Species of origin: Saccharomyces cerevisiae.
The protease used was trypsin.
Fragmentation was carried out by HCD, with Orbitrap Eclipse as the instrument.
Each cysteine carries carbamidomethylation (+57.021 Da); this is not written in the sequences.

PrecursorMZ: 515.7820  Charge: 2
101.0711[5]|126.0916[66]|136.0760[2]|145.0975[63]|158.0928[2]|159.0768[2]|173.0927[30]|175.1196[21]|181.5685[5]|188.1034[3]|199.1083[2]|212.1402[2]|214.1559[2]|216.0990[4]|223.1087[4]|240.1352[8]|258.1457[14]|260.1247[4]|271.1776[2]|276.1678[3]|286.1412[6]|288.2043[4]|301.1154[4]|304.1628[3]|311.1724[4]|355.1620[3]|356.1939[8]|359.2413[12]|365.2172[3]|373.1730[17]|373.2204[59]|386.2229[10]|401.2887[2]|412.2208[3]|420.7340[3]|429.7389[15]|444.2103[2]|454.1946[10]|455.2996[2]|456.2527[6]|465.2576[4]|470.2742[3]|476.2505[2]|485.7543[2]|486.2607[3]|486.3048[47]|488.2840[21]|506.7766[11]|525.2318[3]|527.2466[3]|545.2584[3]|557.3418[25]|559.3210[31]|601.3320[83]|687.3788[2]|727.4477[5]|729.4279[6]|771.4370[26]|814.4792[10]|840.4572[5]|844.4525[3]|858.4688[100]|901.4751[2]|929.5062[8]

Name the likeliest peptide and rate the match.
TASK(+42.01)DLPTR 99%

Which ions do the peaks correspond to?
175.1196 is y1; 276.1678 is y2; 373.2204 is y3; 486.3048 is y4; 601.3320 is y5; 771.4370 is y6; 386.2229 is y6^2+; 858.4688 is y7; 429.7389 is y7^2+; 929.5062 is y8; 465.2576 is y8^2+; 173.0927 is b2; 260.1247 is b3; 545.2584 is b5; 158.0928 is y1-NH3; 356.1939 is y3-NH3; 840.4572 is y7-H2O; 420.7340 is y7-H2O^2+; 456.2527 is y8-H2O^2+; 412.2208 is b4-H2O; 527.2466 is b5-H2O; 145.0975 is a2; 506.7766 is precursor-H2O^2+; 159.0768 is int AS; 199.1083 is int PT; 240.1352 is int SK(+42.01)-H2O; 258.1457 is int SK(+42.01); 286.1412 is int K(+42.01)D; 355.1620 is int SK(+42.01)D-H2O; 373.1730 is int SK(+42.01)D; 444.2103 is int ASK(+42.01)D; 486.2607 is int SK(+42.01)DL; 126.0916 is Imm-K(ac)-NH3

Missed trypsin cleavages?
None were missed.

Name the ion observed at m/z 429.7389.
That peak, m/z 429.7389, is y7^2+: the last 7 residues (SKDLPTR), charge 2+.

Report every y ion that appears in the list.
y1, y2, y3, y4, y5, y6, y7 and y8.